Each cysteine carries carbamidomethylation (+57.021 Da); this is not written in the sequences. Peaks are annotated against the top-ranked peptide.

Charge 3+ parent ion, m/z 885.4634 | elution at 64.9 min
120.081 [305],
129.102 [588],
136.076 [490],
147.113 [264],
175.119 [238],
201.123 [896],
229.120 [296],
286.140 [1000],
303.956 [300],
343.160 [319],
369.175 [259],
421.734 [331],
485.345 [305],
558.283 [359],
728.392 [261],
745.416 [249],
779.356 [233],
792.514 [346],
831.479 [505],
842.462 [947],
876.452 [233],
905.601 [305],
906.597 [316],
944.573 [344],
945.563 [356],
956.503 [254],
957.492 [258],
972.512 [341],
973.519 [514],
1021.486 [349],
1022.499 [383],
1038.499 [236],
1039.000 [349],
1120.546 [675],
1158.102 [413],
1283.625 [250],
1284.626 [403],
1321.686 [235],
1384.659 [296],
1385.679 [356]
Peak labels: 147.113 y1 +K, 745.416 y7, 842.462 y8 +P, 421.734 y8++, 957.492 y9 +N[Deamidated], 876.452 y15++, 1158.102 y20++, 129.102 y1-H2O, 728.392 y7-NH3, 1321.686 b11-H2O
Peptide: EPLPPIQQHIWNMLN[Deamidated]PPAEVTTK, probability 50%; EPLPPIQQHIWN[Deamidated]MLNPPAEVTTK, probability 35%
From protein: X-ray repair cross-complementing protein 5 (XRCC5, P13010)
Position in protein: 503-525

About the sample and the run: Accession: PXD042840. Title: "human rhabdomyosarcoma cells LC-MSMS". The origin of the sample is Homo sapiens. The protease used was trypsin. Mass spectrometer: Q Exactive HF. Fragmentation method: HCD.